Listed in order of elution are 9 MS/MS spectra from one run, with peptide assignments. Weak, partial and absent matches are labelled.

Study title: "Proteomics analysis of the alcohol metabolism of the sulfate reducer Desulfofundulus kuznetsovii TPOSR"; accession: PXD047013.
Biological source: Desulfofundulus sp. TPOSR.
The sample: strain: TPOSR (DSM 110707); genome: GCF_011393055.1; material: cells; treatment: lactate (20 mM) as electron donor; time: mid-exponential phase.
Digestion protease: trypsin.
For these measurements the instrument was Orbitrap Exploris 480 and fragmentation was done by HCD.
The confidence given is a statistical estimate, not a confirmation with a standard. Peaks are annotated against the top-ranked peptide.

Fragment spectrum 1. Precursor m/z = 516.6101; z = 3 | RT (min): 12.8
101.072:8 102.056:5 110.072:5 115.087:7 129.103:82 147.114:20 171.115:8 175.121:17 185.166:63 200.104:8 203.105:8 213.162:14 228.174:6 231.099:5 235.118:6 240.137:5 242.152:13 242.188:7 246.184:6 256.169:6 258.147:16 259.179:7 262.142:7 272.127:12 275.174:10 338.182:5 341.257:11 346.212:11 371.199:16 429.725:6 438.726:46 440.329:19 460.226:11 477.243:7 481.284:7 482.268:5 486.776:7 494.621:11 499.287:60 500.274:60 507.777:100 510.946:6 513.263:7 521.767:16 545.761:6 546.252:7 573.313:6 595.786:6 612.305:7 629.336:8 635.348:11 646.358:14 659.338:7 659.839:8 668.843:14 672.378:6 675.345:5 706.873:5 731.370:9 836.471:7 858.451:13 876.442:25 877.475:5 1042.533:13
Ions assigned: -
Sequence: unknown

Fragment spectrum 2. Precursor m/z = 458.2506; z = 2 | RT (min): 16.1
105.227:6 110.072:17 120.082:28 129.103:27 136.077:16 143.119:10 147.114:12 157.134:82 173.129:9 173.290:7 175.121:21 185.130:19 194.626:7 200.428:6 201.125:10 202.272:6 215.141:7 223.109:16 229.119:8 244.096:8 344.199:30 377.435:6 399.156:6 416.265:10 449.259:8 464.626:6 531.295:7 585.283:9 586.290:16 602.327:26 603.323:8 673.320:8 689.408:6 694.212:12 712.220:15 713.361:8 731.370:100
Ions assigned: 157.134 is a2; 175.121 is y1; 185.130 is b2; 244.096 is DQ internal; 416.265 is y3; 531.295 is y4; 602.327 is y5; 713.361 is y6-H2O; 731.370 is y6
Sequence: AIEADQLR
Certainty: fairly high, 90%

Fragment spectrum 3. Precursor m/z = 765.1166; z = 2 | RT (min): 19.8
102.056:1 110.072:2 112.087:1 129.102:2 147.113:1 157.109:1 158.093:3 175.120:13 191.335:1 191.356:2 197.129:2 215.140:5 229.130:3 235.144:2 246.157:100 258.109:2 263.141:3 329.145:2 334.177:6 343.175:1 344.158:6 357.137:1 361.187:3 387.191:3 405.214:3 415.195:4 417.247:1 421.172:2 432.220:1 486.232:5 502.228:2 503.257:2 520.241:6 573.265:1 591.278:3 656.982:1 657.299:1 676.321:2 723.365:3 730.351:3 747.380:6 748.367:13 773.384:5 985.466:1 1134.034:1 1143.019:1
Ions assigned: -
Sequence: no peptide assigned

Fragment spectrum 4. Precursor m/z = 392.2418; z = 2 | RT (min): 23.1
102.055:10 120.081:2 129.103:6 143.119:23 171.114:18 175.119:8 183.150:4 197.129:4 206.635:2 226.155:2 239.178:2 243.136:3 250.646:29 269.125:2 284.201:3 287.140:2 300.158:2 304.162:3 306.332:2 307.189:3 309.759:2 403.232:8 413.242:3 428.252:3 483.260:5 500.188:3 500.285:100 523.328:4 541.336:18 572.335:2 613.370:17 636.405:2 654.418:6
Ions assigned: 102.055 is Imm-E; 143.119 is a2; 171.114 is b2; 175.119 is y1; 197.129 is PV internal; 250.646 is y4^2; 284.201 is b3; 287.140 is y2-NH3; 304.162 is y2; 307.189 is y5^2; 403.232 is y3; 483.260 is y4-NH3; 500.285 is y4; 613.370 is y5
Sequence: IGLPVER
Certainty: fairly high, 85%

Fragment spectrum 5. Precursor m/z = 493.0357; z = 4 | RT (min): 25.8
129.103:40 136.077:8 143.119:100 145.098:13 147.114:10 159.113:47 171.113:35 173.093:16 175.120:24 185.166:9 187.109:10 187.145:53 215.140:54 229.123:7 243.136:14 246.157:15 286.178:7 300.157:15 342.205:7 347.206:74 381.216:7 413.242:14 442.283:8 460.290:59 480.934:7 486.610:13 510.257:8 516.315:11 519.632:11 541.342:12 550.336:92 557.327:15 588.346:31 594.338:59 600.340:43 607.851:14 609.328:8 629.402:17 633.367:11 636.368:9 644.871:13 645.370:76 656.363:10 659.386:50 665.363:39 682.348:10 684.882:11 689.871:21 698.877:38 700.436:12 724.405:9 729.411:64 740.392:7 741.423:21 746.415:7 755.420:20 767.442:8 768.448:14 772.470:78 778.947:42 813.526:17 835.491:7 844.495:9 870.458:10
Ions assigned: -
Sequence: unknown

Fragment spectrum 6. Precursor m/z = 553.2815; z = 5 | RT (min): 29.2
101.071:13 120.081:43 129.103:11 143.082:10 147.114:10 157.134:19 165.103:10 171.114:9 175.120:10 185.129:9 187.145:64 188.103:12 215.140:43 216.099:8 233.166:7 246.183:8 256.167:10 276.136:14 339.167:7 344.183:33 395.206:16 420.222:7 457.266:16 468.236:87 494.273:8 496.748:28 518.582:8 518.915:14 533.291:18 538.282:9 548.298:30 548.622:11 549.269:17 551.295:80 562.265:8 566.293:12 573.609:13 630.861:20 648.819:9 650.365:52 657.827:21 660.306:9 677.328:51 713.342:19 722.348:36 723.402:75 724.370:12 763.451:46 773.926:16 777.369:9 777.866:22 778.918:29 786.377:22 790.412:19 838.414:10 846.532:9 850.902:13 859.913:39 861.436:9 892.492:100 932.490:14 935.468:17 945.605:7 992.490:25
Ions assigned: -
Sequence: no reliable match
Part of the spectrum fits: TLELVGVGYR [z=2] - 175.120 is y1; 215.140 is b2; 344.183 is b3; 395.206 is y3; 457.266 is b4; 494.273 is y4; 551.295 is y5; 650.365 is y6; 763.451 is y7; 892.492 is y8

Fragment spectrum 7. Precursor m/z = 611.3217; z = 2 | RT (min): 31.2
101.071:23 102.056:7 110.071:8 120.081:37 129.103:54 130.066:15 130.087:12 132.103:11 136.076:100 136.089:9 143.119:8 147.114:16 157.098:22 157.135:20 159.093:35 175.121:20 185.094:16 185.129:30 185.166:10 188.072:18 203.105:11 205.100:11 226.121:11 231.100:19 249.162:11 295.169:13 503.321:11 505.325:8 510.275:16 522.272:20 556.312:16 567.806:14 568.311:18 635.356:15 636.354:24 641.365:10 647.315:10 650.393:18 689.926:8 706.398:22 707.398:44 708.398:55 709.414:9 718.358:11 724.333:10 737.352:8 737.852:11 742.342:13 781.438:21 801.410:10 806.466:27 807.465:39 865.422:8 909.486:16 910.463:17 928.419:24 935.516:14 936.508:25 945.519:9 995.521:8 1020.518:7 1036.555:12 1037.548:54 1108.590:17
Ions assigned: 101.071 is Imm-Q; 120.081 is Imm-F; 129.103 is y1-H2O; 130.087 is y1-NH3; 147.114 is y1; 157.098 is a2; 185.094 is b2; 503.321 is y5; 510.275 is y9-H2O^2; 567.806 is y10^2; 568.311 is y10^2 M+1; 650.393 is y6; 781.438 is y7; 909.486 is y8; 1020.518 is y9-NH3; 1037.548 is y9
Sequence: SPQQMFGSLVK
Certainty: high, 99%

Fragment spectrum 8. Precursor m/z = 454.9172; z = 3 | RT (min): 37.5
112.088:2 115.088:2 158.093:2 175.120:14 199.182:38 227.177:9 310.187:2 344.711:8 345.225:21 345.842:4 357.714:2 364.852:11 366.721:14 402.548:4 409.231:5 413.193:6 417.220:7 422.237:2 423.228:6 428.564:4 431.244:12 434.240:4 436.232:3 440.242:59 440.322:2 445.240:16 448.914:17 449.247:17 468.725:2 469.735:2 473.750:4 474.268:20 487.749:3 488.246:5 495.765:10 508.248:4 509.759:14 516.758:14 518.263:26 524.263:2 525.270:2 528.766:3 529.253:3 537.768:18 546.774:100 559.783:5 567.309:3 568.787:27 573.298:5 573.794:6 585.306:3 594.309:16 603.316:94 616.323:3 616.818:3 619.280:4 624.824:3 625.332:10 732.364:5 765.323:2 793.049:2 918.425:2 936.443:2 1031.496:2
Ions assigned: -
Sequence: none found

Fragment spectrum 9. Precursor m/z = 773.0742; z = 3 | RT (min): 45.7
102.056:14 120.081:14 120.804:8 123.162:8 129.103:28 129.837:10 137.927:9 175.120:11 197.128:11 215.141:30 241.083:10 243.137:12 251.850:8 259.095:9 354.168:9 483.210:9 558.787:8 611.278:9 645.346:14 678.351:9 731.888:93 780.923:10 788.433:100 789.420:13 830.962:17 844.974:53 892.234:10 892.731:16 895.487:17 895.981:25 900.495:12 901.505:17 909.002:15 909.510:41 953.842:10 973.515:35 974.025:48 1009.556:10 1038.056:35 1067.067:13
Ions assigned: 102.056 is a1; 175.120 is y1; 215.141 is a2; 241.083 is EE-H2O internal; 243.137 is b2; 259.095 is EE internal; 354.168 is b3-H2O; 483.210 is b4-H2O; 611.278 is b5-H2O; 731.888 is y12^2; 788.433 is y13^2; 789.420 is y6-H2O; 844.974 is y14^2; 900.495 is y15-NH3^2; 909.002 is y15^2; 973.515 is y16^2; 974.025 is y16^2 M+1; 1038.056 is y17^2
Sequence: ELEEQILGAEERLVQLEYR
Certainty: fairly high, 90%